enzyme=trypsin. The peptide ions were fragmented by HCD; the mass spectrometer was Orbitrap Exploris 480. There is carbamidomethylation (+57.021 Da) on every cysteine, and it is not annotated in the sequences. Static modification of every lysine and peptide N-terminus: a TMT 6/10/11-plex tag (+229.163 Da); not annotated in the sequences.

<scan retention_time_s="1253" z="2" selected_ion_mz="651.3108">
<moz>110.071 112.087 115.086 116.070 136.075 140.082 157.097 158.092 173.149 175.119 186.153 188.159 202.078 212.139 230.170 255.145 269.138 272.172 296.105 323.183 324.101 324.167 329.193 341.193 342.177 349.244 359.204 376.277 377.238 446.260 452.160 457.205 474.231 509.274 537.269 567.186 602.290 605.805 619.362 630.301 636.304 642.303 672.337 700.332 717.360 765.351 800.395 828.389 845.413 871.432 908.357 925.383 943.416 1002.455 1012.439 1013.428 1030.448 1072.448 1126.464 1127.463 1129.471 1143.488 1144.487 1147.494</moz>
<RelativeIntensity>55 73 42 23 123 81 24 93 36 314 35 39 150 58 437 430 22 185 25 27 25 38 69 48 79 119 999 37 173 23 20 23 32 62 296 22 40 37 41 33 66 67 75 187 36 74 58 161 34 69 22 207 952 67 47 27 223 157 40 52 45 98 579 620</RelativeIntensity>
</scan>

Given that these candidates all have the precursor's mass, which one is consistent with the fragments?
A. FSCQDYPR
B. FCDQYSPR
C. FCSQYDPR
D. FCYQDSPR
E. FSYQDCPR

FCYQDSPR, listed as D. Matched b and y ions per candidate: 5 for A, 9 for B, 7 for C, 13 for D and 5 for E.

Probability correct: 0.99
Labelled peaks:
m/z 175.119: y1
m/z 272.172: y2
m/z 359.204: y3
m/z 474.231: y4
m/z 602.290: y5
m/z 765.351: y6
m/z 925.383: y7
m/z 377.238: b1
m/z 537.269: b2
m/z 700.332: b3
m/z 828.389: b4
m/z 943.416: b5
m/z 1030.448: b6
m/z 158.092: y1-NH3
m/z 255.145: y2-NH3
m/z 341.193: y3-H2O
m/z 342.177: y3-NH3
m/z 457.205: y4-NH3
m/z 908.357: y7-NH3
m/z 1012.439: b6-H2O
m/z 1013.428: b6-NH3
m/z 349.244: a1
m/z 509.274: a2
m/z 672.337: a3
m/z 800.395: a4
m/z 1002.455: a6
m/z 642.303: parent-H2O 2+
m/z 296.105: int CY-CO
m/z 324.101: int CY
m/z 452.160: int CYQ
m/z 567.186: int CYQD
m/z 112.087: immonium R-NH3
m/z 136.075: immonium Y
m/z 230.170: cleaved tag